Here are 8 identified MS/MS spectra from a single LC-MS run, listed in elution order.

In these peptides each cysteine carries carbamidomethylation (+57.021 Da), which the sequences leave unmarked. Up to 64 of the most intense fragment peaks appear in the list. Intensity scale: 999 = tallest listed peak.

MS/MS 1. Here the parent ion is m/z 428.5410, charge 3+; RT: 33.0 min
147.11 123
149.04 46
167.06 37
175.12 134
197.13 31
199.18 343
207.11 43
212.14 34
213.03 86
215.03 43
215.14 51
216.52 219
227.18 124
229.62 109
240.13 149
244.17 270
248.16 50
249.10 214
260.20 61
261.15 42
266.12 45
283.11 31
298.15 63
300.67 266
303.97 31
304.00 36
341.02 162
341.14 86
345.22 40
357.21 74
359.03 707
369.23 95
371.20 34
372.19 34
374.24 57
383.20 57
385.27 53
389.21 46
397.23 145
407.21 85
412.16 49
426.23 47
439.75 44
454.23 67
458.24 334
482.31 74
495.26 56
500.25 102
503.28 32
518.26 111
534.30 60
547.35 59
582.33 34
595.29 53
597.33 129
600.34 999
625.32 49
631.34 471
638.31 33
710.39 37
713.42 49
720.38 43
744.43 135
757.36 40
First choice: M(ox)EELGLHPADR
Match confidence: 90%
Next best: none
Peak assignments:
147.11 123 none
149.04 46 none
167.06 37 none
175.12 134 y1
197.13 31 none
199.18 343 none
207.11 43 none
212.14 34 none
213.03 86 none
215.03 43 none
215.14 51 none
216.52 219 none
227.18 124 none
229.62 109 y4²⁺
240.13 149 none
244.17 270 none
248.16 50 none
249.10 214 none
260.20 61 none
261.15 42 none
266.12 45 none
283.11 31 none
298.15 63 y5²⁺
300.67 266 none
303.97 31 none
304.00 36 none
341.02 162 none
341.14 86 none
345.22 40 none
357.21 74 none
359.03 707 none
369.23 95 none
371.20 34 none
372.19 34 none
374.24 57 none
383.20 57 y7²⁺
385.27 53 none
389.21 46 none
397.23 145 none
407.21 85 parent-CH4SO³⁺
412.16 49 none
426.23 47 none
439.75 44 y8²⁺
454.23 67 none
458.24 334 y4
482.31 74 none
495.26 56 y9-H2O²⁺
500.25 102 none
503.28 32 none
518.26 111 none
534.30 60 none
547.35 59 none
582.33 34 none
595.29 53 y5
597.33 129 none
600.34 999 none
625.32 49 b6-CH4SO
631.34 471 none
638.31 33 none
710.39 37 none
713.42 49 none
720.38 43 none
744.43 135 none
757.36 40 none

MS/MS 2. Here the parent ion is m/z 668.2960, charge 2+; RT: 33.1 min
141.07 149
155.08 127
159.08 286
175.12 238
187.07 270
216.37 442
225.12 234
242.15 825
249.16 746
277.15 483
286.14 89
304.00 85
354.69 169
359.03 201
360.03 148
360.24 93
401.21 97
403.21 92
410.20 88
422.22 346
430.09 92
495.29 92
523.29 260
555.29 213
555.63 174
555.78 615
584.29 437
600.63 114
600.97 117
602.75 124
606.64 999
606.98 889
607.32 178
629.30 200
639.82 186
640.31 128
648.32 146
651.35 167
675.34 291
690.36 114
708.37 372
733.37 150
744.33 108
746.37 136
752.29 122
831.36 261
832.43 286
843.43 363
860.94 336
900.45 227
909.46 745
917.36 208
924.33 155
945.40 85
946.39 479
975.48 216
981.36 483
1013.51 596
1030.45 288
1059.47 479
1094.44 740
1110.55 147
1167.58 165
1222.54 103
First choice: LQLGGDADM(ox)EDR
Match confidence: 90%
Next best: none
Peak assignments:
141.07 149 none
155.08 127 none
159.08 286 none
175.12 238 y1
187.07 270 none
216.37 442 none
225.12 234 b2-NH3
242.15 825 b2
249.16 746 none
277.15 483 none
286.14 89 none
304.00 85 none
354.69 169 none
359.03 201 none
360.03 148 none
360.24 93 none
401.21 97 none
403.21 92 none
410.20 88 none
422.22 346 none
430.09 92 none
495.29 92 none
523.29 260 none
555.29 213 none
555.63 174 none
555.78 615 none
584.29 437 none
600.63 114 none
600.97 117 none
602.75 124 y11-H2O²⁺
606.64 999 none
606.98 889 none
607.32 178 none
629.30 200 none
639.82 186 none
640.31 128 none
648.32 146 none
651.35 167 none
675.34 291 none
690.36 114 none
708.37 372 none
733.37 150 none
744.33 108 none
746.37 136 none
752.29 122 y6
831.36 261 none
832.43 286 none
843.43 363 none
860.94 336 none
900.45 227 none
909.46 745 none
917.36 208 y9-CH4SO
924.33 155 y8
945.40 85 none
946.39 479 none
975.48 216 none
981.36 483 y9
1013.51 596 none
1030.45 288 y10-CH4SO
1059.47 479 none
1094.44 740 y10
1110.55 147 none
1167.58 165 none
1222.54 103 none

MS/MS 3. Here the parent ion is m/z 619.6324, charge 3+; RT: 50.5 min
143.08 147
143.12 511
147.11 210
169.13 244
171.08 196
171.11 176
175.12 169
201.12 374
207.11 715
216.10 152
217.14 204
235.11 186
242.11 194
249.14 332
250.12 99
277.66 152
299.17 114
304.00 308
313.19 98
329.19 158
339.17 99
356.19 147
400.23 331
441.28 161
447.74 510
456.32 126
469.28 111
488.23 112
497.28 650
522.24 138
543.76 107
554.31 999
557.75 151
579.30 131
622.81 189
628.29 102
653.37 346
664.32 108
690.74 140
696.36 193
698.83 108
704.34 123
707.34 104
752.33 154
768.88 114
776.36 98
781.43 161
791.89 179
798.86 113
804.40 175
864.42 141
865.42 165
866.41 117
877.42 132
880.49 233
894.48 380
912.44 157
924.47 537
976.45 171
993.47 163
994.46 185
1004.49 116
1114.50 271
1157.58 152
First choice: SFTNYSGGYSAEHPVIK
Match confidence: 90%
Next best: none
Peak assignments:
143.08 147 none
143.12 511 none
147.11 210 y1
169.13 244 none
171.08 196 none
171.11 176 none
175.12 169 none
201.12 374 none
207.11 715 a2
216.10 152 none
217.14 204 none
235.11 186 b2
242.11 194 none
249.14 332 none
250.12 99 none
277.66 152 none
299.17 114 none
304.00 308 none
313.19 98 none
329.19 158 none
339.17 99 none
356.19 147 none
400.23 331 none
441.28 161 none
447.74 510 none
456.32 126 y4
469.28 111 none
488.23 112 none
497.28 650 none
522.24 138 none
543.76 107 none
554.31 999 none
557.75 151 none
579.30 131 y11²⁺
622.81 189 y12²⁺
628.29 102 none
653.37 346 none
664.32 108 none
690.74 140 none
696.36 193 none
698.83 108 none
704.34 123 y13²⁺
707.34 104 none
752.33 154 none
768.88 114 none
776.36 98 none
781.43 161 none
791.89 179 none
798.86 113 none
804.40 175 none
864.42 141 none
865.42 165 none
866.41 117 none
877.42 132 none
880.49 233 y8
894.48 380 none
912.44 157 none
924.47 537 none
976.45 171 none
993.47 163 none
994.46 185 none
1004.49 116 none
1114.50 271 none
1157.58 152 y11

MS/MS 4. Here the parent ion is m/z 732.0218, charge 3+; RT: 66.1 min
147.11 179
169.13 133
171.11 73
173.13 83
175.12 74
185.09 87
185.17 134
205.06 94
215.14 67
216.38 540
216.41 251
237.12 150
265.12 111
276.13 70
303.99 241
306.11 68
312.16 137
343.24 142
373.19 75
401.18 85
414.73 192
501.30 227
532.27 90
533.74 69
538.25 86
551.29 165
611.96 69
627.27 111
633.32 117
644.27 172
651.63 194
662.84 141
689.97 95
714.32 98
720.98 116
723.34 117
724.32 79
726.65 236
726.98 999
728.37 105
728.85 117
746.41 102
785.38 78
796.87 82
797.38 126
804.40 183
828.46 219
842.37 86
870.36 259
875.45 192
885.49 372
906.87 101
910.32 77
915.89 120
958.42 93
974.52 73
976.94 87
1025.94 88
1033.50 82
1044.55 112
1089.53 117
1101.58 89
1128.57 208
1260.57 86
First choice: DQGPM(ox)VPEPVDQGPMVSAPVK
Match confidence: 90%
Next best: none
Peak assignments:
147.11 179 y1
169.13 133 none
171.11 73 none
173.13 83 none
175.12 74 none
185.09 87 none
185.17 134 none
205.06 94 none
215.14 67 none
216.38 540 none
216.41 251 none
237.12 150 none
265.12 111 none
276.13 70 none
303.99 241 none
306.11 68 none
312.16 137 int(PVD)
343.24 142 y3
373.19 75 none
401.18 85 int(GPM(ox)V)
414.73 192 y8²⁺
501.30 227 y5
532.27 90 none
533.74 69 none
538.25 86 int(PEPVD)
551.29 165 none
611.96 69 none
627.27 111 none
633.32 117 none
644.27 172 b6
651.63 194 none
662.84 141 y13²⁺
689.97 95 none
714.32 98 none
720.98 116 none
723.34 117 none
724.32 79 none
726.65 236 none
726.98 999 none
728.37 105 none
728.85 117 none
746.41 102 none
785.38 78 none
796.87 82 none
797.38 126 none
804.40 183 none
828.46 219 y8
842.37 86 a8
870.36 259 b8
875.45 192 none
885.49 372 y9
906.87 101 none
910.32 77 none
915.89 120 none
958.42 93 none
974.52 73 none
976.94 87 none
1025.94 88 none
1033.50 82 none
1044.55 112 none
1089.53 117 none
1101.58 89 none
1128.57 208 y11
1260.57 86 none

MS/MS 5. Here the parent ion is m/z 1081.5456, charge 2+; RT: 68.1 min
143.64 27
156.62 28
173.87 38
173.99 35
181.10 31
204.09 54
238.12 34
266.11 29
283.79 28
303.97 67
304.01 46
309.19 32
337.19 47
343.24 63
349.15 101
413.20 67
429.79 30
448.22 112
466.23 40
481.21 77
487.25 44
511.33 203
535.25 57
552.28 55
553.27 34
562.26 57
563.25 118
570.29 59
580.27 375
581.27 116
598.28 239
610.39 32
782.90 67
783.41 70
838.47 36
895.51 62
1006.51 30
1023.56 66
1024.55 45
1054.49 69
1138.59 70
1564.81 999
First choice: DQGPTVPETVDQGPMVPAPVK
Match confidence: 90%
Next best: none
Peak assignments:
143.64 27 none
156.62 28 none
173.87 38 none
173.99 35 none
181.10 31 none
204.09 54 none
238.12 34 none
266.11 29 none
283.79 28 none
303.97 67 none
304.01 46 none
309.19 32 none
337.19 47 none
343.24 63 y3
349.15 101 none
413.20 67 none
429.79 30 none
448.22 112 none
466.23 40 none
481.21 77 b5-H2O
487.25 44 none
511.33 203 y5
535.25 57 none
552.28 55 none
553.27 34 none
562.26 57 none
563.25 118 none
570.29 59 a6
580.27 375 b6-H2O
581.27 116 none
598.28 239 b6
610.39 32 y6
782.90 67 y15²⁺
783.41 70 y15²⁺ 13C
838.47 36 y8
895.51 62 y9
1006.51 30 none
1023.56 66 y10
1024.55 45 none
1054.49 69 none
1138.59 70 y11
1564.81 999 y15

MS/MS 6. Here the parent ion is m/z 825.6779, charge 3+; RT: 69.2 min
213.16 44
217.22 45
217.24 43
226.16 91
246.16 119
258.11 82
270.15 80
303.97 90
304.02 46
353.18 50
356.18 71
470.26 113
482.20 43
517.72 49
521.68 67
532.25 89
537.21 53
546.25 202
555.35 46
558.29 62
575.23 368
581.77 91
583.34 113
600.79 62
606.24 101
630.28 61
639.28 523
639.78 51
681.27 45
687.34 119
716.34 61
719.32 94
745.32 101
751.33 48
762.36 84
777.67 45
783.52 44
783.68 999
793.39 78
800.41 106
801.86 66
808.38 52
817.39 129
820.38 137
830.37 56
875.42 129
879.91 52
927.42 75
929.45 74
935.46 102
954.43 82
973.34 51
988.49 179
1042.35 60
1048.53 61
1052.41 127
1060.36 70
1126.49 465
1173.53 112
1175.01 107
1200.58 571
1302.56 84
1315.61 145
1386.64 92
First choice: ECDHSQTDSLEDEEIETFYK
Match confidence: 90%
Next best: none
Peak assignments:
213.16 44 none
217.22 45 none
217.24 43 none
226.16 91 none
246.16 119 none
258.11 82 none
270.15 80 none
303.97 90 none
304.02 46 none
353.18 50 none
356.18 71 none
470.26 113 none
482.20 43 none
517.72 49 none
521.68 67 b9-H2O²⁺
532.25 89 none
537.21 53 none
546.25 202 none
555.35 46 none
558.29 62 y4
575.23 368 none
581.77 91 none
583.34 113 none
600.79 62 none
606.24 101 none
630.28 61 none
639.28 523 none
639.78 51 none
681.27 45 none
687.34 119 y5
716.34 61 none
719.32 94 none
745.32 101 none
751.33 48 none
762.36 84 none
777.67 45 none
783.52 44 none
783.68 999 none
793.39 78 none
800.41 106 y6
801.86 66 none
808.38 52 none
817.39 129 none
820.38 137 none
830.37 56 none
875.42 129 none
879.91 52 none
927.42 75 none
929.45 74 y7
935.46 102 none
954.43 82 none
973.34 51 b8
988.49 179 none
1042.35 60 b9-H2O
1048.53 61 none
1052.41 127 none
1060.36 70 b9
1126.49 465 none
1173.53 112 y9
1175.01 107 none
1200.58 571 none
1302.56 84 y10
1315.61 145 none
1386.64 92 none

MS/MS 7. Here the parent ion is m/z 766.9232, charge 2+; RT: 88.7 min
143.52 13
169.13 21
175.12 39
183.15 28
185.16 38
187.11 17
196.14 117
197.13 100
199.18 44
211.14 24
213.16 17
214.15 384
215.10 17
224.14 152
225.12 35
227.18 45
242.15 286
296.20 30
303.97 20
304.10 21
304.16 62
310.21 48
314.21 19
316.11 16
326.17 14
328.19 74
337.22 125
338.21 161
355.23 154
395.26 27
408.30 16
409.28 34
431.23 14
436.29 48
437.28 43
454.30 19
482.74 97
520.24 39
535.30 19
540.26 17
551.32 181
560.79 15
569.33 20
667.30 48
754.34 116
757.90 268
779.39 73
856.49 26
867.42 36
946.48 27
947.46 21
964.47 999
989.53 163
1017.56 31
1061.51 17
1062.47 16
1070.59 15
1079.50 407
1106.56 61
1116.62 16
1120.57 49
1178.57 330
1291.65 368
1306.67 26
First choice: LLSVMPIPEGYSVK
Match confidence: 90%
Next best: none
Peak assignments:
143.52 13 none
169.13 21 none
175.12 39 none
183.15 28 none
185.16 38 none
187.11 17 none
196.14 117 none
197.13 100 none
199.18 44 a2
211.14 24 none
213.16 17 none
214.15 384 none
215.10 17 none
224.14 152 none
225.12 35 none
227.18 45 b2
242.15 286 none
296.20 30 b3-H2O
303.97 20 none
304.10 21 none
304.16 62 none
310.21 48 none
314.21 19 b3
316.11 16 none
326.17 14 none
328.19 74 none
337.22 125 none
338.21 161 none
355.23 154 none
395.26 27 b4-H2O
408.30 16 none
409.28 34 none
431.23 14 none
436.29 48 none
437.28 43 none
454.30 19 none
482.74 97 none
520.24 39 none
535.30 19 none
540.26 17 none
551.32 181 none
560.79 15 y10²⁺
569.33 20 none
667.30 48 none
754.34 116 none
757.90 268 none
779.39 73 y7
856.49 26 none
867.42 36 none
946.48 27 none
947.46 21 none
964.47 999 none
989.53 163 y9
1017.56 31 none
1061.51 17 none
1062.47 16 none
1070.59 15 none
1079.50 407 none
1106.56 61 none
1116.62 16 none
1120.57 49 y10
1178.57 330 none
1291.65 368 none
1306.67 26 y12

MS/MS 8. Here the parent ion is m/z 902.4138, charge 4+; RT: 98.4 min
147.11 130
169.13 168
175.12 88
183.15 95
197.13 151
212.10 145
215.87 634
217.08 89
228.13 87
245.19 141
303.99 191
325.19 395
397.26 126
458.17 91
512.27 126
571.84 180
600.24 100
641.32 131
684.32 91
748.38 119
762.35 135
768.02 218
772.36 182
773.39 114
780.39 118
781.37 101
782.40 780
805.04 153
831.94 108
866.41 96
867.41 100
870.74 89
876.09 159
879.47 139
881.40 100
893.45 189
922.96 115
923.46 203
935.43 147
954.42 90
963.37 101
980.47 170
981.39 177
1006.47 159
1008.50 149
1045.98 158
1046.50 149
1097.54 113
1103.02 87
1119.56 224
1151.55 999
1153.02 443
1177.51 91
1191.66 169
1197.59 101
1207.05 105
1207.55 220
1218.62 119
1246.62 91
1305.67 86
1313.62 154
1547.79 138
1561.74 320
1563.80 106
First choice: SSTSSWSEEPVQPNMDISTGHMVLAYMEDHLK
Match confidence: 99%
Next best: none
Peak assignments:
147.11 130 y1
169.13 168 none
175.12 88 none
183.15 95 none
197.13 151 none
212.10 145 none
215.87 634 none
217.08 89 none
228.13 87 none
245.19 141 none
303.99 191 none
325.19 395 int(PVQ)
397.26 126 y3
458.17 91 int(PNMD)
512.27 126 y4
571.84 180 none
600.24 100 none
641.32 131 y5
684.32 91 none
748.38 119 none
762.35 135 none
768.02 218 y20³⁺
772.36 182 y6
773.39 114 none
780.39 118 none
781.37 101 none
782.40 780 none
805.04 153 none
831.94 108 none
866.41 96 y15²⁺
867.41 100 none
870.74 89 none
876.09 159 y23³⁺
879.47 139 none
881.40 100 none
893.45 189 none
922.96 115 y16²⁺
923.46 203 y16²⁺ 13C
935.43 147 y7
954.42 90 none
963.37 101 b9-H2O
980.47 170 y17²⁺
981.39 177 b9
1006.47 159 y8
1008.50 149 none
1045.98 158 y18²⁺
1046.50 149 none
1097.54 113 none
1103.02 87 y19²⁺
1119.56 224 y9
1151.55 999 y20²⁺
1153.02 443 none
1177.51 91 b11
1191.66 169 none
1197.59 101 none
1207.05 105 y21-NH3²⁺
1207.55 220 y21-NH3²⁺ 13C
1218.62 119 y10
1246.62 91 none
1305.67 86 none
1313.62 154 y23²⁺
1547.79 138 none
1561.74 320 none
1563.80 106 none

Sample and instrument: Species of origin: Bos taurus. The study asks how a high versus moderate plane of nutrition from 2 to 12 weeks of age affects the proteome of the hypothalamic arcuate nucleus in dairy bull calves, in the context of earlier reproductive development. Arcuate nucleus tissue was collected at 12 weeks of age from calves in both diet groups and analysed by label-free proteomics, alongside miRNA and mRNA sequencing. The sample: material: hypothalamic arcuate nucleus. The proteins underwent trypsin digestion. The spectra come from Q Exactive HF, and fragmentation was by HCD.